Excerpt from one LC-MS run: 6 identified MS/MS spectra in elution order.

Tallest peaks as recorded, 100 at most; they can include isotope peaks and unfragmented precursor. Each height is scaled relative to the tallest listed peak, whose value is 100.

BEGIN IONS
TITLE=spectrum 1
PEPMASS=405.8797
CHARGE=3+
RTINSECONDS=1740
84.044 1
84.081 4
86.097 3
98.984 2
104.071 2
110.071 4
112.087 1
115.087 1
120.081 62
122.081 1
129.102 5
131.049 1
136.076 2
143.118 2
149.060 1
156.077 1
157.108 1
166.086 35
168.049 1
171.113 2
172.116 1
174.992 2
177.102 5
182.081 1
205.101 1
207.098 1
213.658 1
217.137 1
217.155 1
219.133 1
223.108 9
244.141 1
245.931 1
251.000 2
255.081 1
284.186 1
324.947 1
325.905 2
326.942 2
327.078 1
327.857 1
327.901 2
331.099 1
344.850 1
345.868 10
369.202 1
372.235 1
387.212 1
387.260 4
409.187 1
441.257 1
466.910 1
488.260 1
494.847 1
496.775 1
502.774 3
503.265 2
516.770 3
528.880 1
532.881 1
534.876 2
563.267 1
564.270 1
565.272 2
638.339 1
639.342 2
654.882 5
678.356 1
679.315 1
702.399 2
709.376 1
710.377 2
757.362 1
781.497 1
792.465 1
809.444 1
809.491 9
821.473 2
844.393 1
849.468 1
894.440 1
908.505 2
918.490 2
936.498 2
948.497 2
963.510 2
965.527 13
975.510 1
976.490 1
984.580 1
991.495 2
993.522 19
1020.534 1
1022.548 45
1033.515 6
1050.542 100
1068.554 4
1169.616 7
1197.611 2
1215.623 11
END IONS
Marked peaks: immonium K-NH3 = 84.081, immonium R-NH3 = 112.087, immonium F = 120.081, y1 = 166.086, y2 = 223.108, b2 = 244.141, b3 = 372.235, b4-H2O = 441.257, b9-H2O++ = 488.260, b10-H2O++ = 516.770, b6 = 702.399, y7 = 757.362, a7 = 821.473, y8 = 844.393, b7 = 849.468, a8 = 908.505, b8-H2O = 918.490, b8 = 936.498, a9 = 965.527, b9-H2O = 975.510, b9-NH3 = 976.490, b9 = 993.522, a10 = 1022.548, b10-NH3 = 1033.515, b10 = 1050.542, precursor = 1215.623
Match: RSKSSRFSGGF
Match probability: 99%
Calculated mass: 1214.6156 Da
Mass error: +1.4 ppm
Stretches of unproven order: R1-S2, S5-R6

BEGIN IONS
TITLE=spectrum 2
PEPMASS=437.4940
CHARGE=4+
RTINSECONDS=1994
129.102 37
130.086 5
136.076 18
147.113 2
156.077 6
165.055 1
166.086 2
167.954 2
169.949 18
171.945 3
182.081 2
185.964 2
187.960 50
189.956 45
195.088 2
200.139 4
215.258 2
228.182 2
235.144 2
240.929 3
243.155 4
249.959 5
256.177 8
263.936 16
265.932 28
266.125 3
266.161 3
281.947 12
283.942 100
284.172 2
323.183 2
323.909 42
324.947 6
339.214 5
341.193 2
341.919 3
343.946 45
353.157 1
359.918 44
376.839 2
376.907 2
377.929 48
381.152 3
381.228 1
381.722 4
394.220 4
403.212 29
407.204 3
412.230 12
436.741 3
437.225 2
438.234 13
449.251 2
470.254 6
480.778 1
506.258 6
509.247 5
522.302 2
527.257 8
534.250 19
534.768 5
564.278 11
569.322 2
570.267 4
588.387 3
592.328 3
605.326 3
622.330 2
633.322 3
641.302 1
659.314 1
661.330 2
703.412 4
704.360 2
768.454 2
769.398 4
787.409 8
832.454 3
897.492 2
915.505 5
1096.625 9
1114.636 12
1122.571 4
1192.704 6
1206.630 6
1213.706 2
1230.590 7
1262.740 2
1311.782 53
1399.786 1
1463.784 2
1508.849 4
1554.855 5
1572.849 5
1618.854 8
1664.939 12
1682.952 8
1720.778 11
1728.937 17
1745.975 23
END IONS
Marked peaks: y1-H2O = 129.102, y1-NH3 = 130.086, y1 = 147.113, a2 = 228.182, b2 = 256.177, y2-H2O = 266.161, y2 = 284.172, y3-H2O = 323.183, b3-CH4SO = 339.214, y3 = 341.193, y4-H2O = 394.220, b3 = 403.212, y4 = 412.230, y8-H2O++ = 449.251, b4-CH4SO = 470.254, b8++ = 480.778, a4 = 506.258, y5-H2O = 509.247, y9++ = 522.302, y5 = 527.257, b4 = 534.250, b5-CH4SO = 569.322, a5 = 605.326, y6-H2O = 622.330, b5 = 633.322, b6 = 704.360, b7-CH4SO = 768.454, y7-H2O = 769.398, y7 = 787.409, b7 = 832.454, y8-H2O = 897.492, y8 = 915.505, y10-H2O = 1096.625, y10 = 1114.636, y11 = 1213.706, b13-CH4SO = 1399.786, b13 = 1463.784, y14-H2O = 1572.849
Match: RVM[Oxidation]MVAKKFLDAGHK
Match probability: 98%
Calculated mass: 1745.9433 Da
Mass error: +2.1 ppm
Stretches of unproven order: R1-V2, F9-L10

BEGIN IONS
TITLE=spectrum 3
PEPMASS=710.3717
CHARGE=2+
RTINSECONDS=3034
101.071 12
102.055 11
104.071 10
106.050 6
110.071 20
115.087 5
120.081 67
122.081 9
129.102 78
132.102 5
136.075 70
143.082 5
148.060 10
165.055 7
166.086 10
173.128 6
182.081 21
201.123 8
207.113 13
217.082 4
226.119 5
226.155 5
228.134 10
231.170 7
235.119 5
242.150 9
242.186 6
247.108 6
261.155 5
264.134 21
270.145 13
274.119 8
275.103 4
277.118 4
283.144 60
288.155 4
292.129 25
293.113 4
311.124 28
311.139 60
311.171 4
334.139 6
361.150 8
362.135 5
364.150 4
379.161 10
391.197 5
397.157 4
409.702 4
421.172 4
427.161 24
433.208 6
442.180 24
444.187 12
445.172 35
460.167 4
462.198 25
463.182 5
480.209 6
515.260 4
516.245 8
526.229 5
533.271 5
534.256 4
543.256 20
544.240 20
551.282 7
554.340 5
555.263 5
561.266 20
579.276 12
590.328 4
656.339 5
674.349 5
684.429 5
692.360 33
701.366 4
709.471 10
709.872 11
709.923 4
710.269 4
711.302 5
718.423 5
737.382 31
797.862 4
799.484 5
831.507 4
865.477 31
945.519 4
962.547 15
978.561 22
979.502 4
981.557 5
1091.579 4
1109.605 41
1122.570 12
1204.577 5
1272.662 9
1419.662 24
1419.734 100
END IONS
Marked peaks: immonium Q = 101.071, immonium E = 102.055, immonium F = 120.081, immonium Y = 136.075, y1 = 148.060, a2 = 283.144, y2-H2O = 293.113, y2 = 311.124, b2 = 311.139, y3-H2O = 421.172, b3 = 442.180, y4-H2O = 534.256, b4 = 555.263, precursor-H2O++ = 701.366, y6 = 737.382, y7 = 865.477, y8 = 978.561, b8 = 981.557, precursor = 1419.734
Match: FYMLKGKLQYE
Match probability: 99%
Calculated mass: 1418.7268 Da
Mass error: +1.4 ppm
Stretches of unproven order: F1-Y2, G6-L8

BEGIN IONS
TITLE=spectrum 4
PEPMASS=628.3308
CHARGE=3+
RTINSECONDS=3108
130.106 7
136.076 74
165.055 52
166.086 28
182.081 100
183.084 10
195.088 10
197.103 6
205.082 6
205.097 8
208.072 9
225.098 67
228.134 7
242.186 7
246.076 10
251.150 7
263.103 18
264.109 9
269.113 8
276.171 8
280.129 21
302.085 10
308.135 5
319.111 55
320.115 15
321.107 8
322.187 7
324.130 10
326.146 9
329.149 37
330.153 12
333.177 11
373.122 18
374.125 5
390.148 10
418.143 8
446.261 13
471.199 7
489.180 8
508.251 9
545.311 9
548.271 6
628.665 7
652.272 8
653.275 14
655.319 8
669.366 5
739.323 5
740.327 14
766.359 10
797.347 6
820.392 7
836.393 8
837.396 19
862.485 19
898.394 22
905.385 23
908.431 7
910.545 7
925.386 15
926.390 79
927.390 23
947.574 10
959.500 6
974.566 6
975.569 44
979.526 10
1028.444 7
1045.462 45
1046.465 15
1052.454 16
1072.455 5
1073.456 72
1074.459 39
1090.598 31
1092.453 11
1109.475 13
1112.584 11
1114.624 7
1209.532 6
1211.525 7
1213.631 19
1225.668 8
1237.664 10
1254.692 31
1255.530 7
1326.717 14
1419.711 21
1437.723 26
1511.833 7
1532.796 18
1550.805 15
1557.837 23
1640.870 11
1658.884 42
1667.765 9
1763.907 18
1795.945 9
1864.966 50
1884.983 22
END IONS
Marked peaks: a2 = 197.103, y2 = 205.082, b2 = 225.098, b3-H2O = 308.135, b3 = 326.146, y3 = 333.177, y4 = 446.261, y10 = 1114.624, b13-H2O = 1419.711, b13 = 1437.723, b14-H2O = 1532.796, b14 = 1550.805, y14 = 1557.837, y15-H2O = 1640.870, y15 = 1658.884, y16 = 1795.945
Match: SHTGSWIGLRNLDLKGE
Match probability: 90%
Calculated mass: 1881.9697 Da
Mass error: +0.5 ppm
Stretches of unproven order: G4-I7, G8-D13, G16-E17

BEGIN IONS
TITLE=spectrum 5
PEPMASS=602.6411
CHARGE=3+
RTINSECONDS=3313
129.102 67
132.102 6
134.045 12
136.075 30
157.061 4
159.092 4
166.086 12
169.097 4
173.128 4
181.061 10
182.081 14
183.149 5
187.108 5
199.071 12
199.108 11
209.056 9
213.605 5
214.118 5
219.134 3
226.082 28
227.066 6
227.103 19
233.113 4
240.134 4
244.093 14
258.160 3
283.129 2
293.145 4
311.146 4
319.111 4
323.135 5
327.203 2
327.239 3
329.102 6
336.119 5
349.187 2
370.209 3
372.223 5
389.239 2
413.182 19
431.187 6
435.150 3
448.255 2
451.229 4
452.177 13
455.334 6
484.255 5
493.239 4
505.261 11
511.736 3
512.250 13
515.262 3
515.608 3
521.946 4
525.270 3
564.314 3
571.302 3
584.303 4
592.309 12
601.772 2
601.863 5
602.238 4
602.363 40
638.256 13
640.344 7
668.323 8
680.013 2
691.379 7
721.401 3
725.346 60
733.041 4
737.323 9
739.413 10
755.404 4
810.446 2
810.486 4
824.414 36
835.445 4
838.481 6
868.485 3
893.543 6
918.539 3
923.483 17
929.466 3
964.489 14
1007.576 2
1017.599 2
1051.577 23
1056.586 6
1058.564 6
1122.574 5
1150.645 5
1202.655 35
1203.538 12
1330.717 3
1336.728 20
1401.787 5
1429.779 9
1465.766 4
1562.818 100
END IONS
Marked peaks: y1 = 134.045, immonium Y = 136.075, immonium W = 159.092, internal SV-H2O = 169.097, internal SV = 187.108, internal PE-CO = 199.108, b2-H2O = 226.082, b2-NH3 = 227.066, internal PE = 227.103, y2 = 233.113, b2 = 244.093, b3-H2O = 323.135, internal VKV = 327.239, internal GYK = 349.187, internal KGSV = 372.223, internal PEW = 413.182, internal VGYK = 448.255, b4-H2O = 452.177, y5 = 505.261, internal PEWV = 512.250, b5-H2O = 638.256, internal PEWVK = 640.344, y6 = 668.323, y7 = 725.346, b6-H2O = 737.323, internal PEWVKV = 739.413, y8 = 824.414, y9 = 923.483, b8-H2O = 964.489, y10 = 1051.577, y11 = 1150.645, y12 = 1336.728, y13 = 1465.766, y14 = 1562.818
Match: ENPEWVKVVGYKGSVD
Match probability: 99%
Calculated mass: 1804.8996 Da
Mass error: +1.1 ppm
Stretches of unproven order: E1-N2, K12-S14

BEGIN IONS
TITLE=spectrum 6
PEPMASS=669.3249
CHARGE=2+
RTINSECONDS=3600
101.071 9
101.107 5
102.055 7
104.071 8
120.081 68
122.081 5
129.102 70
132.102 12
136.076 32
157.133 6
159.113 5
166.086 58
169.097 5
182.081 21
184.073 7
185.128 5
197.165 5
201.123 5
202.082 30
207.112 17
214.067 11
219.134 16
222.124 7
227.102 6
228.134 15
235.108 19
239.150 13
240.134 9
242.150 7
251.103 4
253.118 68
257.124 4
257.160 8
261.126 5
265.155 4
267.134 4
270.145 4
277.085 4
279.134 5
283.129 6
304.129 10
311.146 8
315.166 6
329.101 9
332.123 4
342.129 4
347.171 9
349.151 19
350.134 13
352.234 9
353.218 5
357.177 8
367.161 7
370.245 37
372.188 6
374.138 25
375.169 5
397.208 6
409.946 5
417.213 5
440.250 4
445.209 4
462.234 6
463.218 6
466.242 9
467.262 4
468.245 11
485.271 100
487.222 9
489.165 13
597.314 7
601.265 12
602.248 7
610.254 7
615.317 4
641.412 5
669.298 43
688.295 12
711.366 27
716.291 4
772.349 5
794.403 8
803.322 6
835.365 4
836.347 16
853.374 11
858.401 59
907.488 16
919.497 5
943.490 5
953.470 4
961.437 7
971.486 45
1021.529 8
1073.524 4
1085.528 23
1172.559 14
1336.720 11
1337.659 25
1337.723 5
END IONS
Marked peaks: immonium Q = 101.071, a1 = 101.107, immonium E = 102.055, immonium F = 120.081, y1 = 166.086, internal NS-H2O = 184.073, internal NS = 202.082, internal PE = 227.102, internal LN = 228.134, y2-H2O = 235.108, b2-H2O = 239.150, b2-NH3 = 240.134, internal QI = 242.150, y2 = 253.118, b2 = 257.160, internal M[Oxidation]L = 261.126, internal EM[Oxidation] = 277.085, internal LNS = 315.166, internal DPE = 342.129, y3-H2O = 349.151, y3-NH3 = 350.134, b3-H2O = 352.234, b3-NH3 = 353.218, internal QID = 357.177, y3 = 367.161, b3 = 370.245, internal PEM[Oxidation] = 374.138, internal M[Oxidation]LN = 375.169, y4-H2O = 462.234, y4-NH3 = 463.218, b4-H2O = 467.262, b4-NH3 = 468.245, b4 = 485.271, internal PEM[Oxidation]L = 487.222, internal DPEM[Oxidation] = 489.165, internal PEM[Oxidation]LN = 601.265, y5-NH3 = 610.254, internal PEM[Oxidation]LNS = 688.295, b6 = 711.366, b7-CH4SO = 794.403, y7-H2O = 835.365, y7-NH3 = 836.347, y7 = 853.374, b7 = 858.401, b8-CH4SO = 907.488, a8 = 943.490, b8-H2O = 953.470, b8 = 971.486, b9-CH4SO = 1021.529, b9 = 1085.528, b10 = 1172.559
Match: KQIDPEM[Oxidation]LNSF
Match probability: 99%
Calculated mass: 1336.6333 Da
Mass error: +1.5 ppm
Stretches of unproven order: K1-Q2, P5-E6

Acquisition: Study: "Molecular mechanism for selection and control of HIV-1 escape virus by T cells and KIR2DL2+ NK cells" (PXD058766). The study's record names Homo sapiens and Human immunodeficiency virus 1. The study examines how HLA-C*12:02-restricted CD8+ T cells select an HIV-1 Pol escape mutant (PolV472A) and how KIR2DL2+ NK cells recognise cells infected with it. HLA class I immunopeptidomes were profiled from CD4.221-C*12:02 cells infected with wild-type NL4-3 or the PolV472A mutant virus, each sample split into odd and even HPLC fraction pools. HLA class I-peptide complexes immunoprecipitated with W6/32 from infected cells, acid-eluted, RP-HPLC pre-fractionated into odd/even pools; nanoLC C18 60 min gradient, Q Exactive HF-X DDA, HCD. Sample details: strain: CD4.221-C*12:02; material: B lymphoblastoid cells; treatment: HIV-1 NL4-3 PolV472A infection; genotype: virus Pol V472A mutant; time: 3 days post infection; extract: HLA class I peptides (W6/32 immunoprecipitation); fraction: odd fraction pool. These are peptides measured without any protease digest.